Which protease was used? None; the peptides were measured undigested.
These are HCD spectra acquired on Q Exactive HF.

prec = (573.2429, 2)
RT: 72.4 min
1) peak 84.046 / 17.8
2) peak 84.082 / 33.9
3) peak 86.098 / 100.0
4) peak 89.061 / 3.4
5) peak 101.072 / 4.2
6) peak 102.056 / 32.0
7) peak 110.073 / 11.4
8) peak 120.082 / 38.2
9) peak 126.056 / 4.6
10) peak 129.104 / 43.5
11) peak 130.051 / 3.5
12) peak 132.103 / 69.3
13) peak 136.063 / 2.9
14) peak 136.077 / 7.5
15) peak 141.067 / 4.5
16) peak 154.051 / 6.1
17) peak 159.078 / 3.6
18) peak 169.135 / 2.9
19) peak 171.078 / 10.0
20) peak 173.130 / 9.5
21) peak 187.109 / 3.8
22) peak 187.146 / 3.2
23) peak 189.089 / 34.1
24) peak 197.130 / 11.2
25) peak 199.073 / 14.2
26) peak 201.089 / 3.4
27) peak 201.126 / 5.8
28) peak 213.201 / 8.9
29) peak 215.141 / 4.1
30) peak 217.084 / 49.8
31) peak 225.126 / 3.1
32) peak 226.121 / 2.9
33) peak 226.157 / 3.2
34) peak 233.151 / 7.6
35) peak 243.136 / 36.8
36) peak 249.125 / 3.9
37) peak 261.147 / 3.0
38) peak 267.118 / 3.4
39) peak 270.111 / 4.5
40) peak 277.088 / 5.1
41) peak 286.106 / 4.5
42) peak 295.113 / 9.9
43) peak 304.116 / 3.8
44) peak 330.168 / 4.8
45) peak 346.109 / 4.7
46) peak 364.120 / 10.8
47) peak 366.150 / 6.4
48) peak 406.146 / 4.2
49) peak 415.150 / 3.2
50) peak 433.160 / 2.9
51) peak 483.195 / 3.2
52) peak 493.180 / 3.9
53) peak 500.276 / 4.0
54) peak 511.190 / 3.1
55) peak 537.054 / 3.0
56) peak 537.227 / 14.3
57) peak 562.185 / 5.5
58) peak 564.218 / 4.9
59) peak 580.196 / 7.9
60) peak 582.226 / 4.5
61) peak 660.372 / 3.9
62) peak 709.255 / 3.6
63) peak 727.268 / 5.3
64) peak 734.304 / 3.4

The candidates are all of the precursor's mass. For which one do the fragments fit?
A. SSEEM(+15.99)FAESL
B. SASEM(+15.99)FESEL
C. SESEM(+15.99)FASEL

Which one? C, SESEM(+15.99)FASEL. b and y ions matched to peaks: 5 for A, 3 for B and 7 for C.

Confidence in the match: high
Peak assignments:
132.103,y1
261.147,y2
217.084,b2
304.116,b3
433.160,b4
580.196,b5
727.268,b6
243.136,y2-18
330.168,y3-18
199.073,b2-18
286.106,b3-18
415.150,b4-18
562.185,b5-18
709.255,b6-18
734.304,b7-64
189.089,a2
141.067,int(AS-18)
159.078,int(AS)
267.118,int(M(+15.99)F-28)
277.088,int(EM(+15.99))
295.113,int(M(+15.99)F)
346.109,int(SEM(+15.99)-18)
364.120,int(SEM(+15.99))
366.150,int(M(+15.99)FA)
511.190,int(SEM(+15.99)F)
84.046,immonium E-18
86.098,immonium L/I
102.056,immonium E
120.082,immonium F